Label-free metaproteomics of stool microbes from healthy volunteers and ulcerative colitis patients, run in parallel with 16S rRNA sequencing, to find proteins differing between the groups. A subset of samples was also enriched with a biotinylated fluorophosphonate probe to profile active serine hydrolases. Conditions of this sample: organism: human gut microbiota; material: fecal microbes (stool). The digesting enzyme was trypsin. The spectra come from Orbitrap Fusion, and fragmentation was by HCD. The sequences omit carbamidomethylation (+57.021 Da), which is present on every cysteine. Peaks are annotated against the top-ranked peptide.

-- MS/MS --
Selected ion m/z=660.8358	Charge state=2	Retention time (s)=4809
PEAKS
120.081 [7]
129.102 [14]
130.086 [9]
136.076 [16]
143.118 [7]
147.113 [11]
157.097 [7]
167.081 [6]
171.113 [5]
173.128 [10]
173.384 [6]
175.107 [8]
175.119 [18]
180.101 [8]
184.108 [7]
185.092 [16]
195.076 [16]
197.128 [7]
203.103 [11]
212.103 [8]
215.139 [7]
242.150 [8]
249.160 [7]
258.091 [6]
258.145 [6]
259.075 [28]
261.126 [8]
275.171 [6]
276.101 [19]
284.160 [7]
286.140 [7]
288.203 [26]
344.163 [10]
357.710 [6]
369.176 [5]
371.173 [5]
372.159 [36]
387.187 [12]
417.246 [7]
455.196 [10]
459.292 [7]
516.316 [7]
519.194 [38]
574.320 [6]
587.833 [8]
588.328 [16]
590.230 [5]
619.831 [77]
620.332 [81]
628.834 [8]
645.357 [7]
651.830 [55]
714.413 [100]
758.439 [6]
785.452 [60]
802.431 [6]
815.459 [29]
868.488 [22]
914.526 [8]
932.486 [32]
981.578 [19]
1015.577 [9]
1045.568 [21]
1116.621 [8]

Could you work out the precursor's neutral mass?
Take the m/z, subtract 1.00728, multiply what remains by 2, and you get 1319.657 Da.

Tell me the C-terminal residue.
Arginine, written R.

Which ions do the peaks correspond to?
175.119 -> y1, 288.203 -> y2, 417.246 -> y3, 516.316 -> y4, 714.413 -> y6, 357.710 -> y6²⁺, 785.452 -> y7, 932.486 -> y8, 1045.568 -> y9, 276.101 -> b2, 868.488 -> y8-CH4SO, 981.578 -> y9-CH4SO, 212.103 -> b2-CH4SO, 258.091 -> b2-H2O, 259.075 -> b2-NH3, 371.173 -> b3-H2O, 372.159 -> b3-NH3, 519.194 -> b4-NH3, 590.230 -> b5-NH3, 628.834 -> precursor-CH4SO²⁺, 651.830 -> precursor-H2O²⁺, 261.126 -> M(+15.99)I internal

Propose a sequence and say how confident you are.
{"QM(+15.99)IM(+15.99)APTVELR": 0.99}